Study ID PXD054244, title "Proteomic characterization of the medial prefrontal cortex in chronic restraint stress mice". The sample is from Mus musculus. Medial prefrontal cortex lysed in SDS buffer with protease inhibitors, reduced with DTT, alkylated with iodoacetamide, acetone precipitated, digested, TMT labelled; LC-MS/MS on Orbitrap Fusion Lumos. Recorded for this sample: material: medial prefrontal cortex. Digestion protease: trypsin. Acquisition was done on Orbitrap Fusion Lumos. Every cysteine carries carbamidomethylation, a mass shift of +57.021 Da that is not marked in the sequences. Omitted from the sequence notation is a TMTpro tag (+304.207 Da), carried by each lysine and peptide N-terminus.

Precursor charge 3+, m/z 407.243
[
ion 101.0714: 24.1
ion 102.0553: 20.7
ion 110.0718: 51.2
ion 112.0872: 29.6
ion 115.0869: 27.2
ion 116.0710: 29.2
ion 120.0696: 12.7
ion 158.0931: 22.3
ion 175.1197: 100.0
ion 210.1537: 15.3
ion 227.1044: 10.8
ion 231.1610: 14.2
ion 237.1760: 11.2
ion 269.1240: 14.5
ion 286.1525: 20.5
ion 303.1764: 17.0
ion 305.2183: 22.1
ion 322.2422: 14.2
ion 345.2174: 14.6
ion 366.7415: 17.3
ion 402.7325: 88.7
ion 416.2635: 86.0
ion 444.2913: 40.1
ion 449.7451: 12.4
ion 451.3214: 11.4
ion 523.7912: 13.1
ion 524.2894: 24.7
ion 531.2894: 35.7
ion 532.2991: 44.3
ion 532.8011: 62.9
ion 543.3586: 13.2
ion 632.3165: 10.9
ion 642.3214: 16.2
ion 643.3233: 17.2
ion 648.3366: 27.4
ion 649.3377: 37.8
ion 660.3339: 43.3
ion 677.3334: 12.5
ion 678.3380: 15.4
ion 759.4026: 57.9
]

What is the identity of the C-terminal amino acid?
Arginine [R].

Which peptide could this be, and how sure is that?
RVEDLQR [99%]

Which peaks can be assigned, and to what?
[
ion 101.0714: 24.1 imm(Q)
ion 102.0553: 20.7 imm(E)
ion 110.0718: 51.2 n/a
ion 112.0872: 29.6 imm(R-NH3)
ion 115.0869: 27.2 n/a
ion 116.0710: 29.2 n/a
ion 120.0696: 12.7 n/a
ion 158.0931: 22.3 y1-NH3
ion 175.1197: 100.0 y1
ion 210.1537: 15.3 n/a
ion 227.1044: 10.8 n/a
ion 231.1610: 14.2 b1(2+)
ion 237.1760: 11.2 n/a
ion 269.1240: 14.5 n/a
ion 286.1525: 20.5 y2-NH3
ion 303.1764: 17.0 y2
ion 305.2183: 22.1 cleaved tag
ion 322.2422: 14.2 n/a
ion 345.2174: 14.6 b3(2+)
ion 366.7415: 17.3 n/a
ion 402.7325: 88.7 b4(2+)
ion 416.2635: 86.0 y3
ion 444.2913: 40.1 n/a
ion 449.7451: 12.4 n/a
ion 451.3214: 11.4 n/a
ion 523.7912: 13.1 n/a
ion 524.2894: 24.7 n/a
ion 531.2894: 35.7 y4
ion 532.2991: 44.3 n/a
ion 532.8011: 62.9 n/a
ion 543.3586: 13.2 b2-NH3
ion 632.3165: 10.9 n/a
ion 642.3214: 16.2 y5-H2O
ion 643.3233: 17.2 n/a
ion 648.3366: 27.4 n/a
ion 649.3377: 37.8 n/a
ion 660.3339: 43.3 y5
ion 677.3334: 12.5 n/a
ion 678.3380: 15.4 n/a
ion 759.4026: 57.9 y6
]